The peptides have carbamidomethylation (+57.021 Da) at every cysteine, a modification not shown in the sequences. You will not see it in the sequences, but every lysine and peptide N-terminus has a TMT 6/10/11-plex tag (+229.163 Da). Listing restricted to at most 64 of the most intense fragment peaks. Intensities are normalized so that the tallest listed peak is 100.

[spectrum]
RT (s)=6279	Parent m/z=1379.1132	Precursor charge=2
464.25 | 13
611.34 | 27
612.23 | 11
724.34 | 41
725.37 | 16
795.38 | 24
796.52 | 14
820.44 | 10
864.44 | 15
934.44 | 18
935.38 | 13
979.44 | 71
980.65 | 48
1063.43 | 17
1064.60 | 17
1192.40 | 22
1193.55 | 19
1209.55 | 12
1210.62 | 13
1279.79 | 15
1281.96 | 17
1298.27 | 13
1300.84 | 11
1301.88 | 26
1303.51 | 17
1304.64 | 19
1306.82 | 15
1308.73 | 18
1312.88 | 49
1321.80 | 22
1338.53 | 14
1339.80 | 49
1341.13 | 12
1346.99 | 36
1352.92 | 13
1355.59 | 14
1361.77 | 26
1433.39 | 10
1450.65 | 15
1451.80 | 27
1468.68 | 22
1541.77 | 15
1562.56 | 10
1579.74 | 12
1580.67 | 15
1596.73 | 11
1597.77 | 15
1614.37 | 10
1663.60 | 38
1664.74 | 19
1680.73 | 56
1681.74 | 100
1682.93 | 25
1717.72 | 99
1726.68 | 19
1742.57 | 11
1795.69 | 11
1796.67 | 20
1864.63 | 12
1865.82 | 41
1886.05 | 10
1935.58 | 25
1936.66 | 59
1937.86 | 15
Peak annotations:
820.44 → y8+
934.44 → y9+
1063.43 → y10+
1192.40 → y11+
1450.65 → y13+
1579.74 → y14+
1680.73 → y15+
1795.69 → y16+
464.25 → b2+
611.34 → b3+
724.34 → b4+
795.38 → b5+
864.44 → b6-H3PO4+
979.44 → b7-H3PO4+
1209.55 → b9-H3PO4+
1338.53 → b10-H3PO4+
1596.73 → b12-H3PO4+
612.23 → b3+ iso1
725.37 → b4+ iso1
796.52 → b5+ iso1
935.38 → y9+ iso1
1193.55 → y11+ iso1
Peptide call: FSFLAS(+79.97)DTEEEEENSSMVLGAR
Posterior probability: 0.98
Precursor mass error: +1.0 ppm | Protein: Histone-lysine N-methyltransferase SETD1A (SETD1A, O15047) | Organism: Homo sapiens | Neutral mass: 2756.212 Da

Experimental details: Biological source: Homo sapiens. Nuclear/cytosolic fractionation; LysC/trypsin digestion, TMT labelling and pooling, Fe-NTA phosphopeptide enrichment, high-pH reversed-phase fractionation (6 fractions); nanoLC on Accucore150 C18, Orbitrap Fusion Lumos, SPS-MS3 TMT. Recorded for this sample: strain: HEK293T; material: cells; extract: phosphopeptide enrichment (Fe-NTA); fraction: 5. Enzyme: trypsin. Instrument: Orbitrap Fusion Lumos, CID. Fragment masses are of low resolution, good to about 0.5 m/z.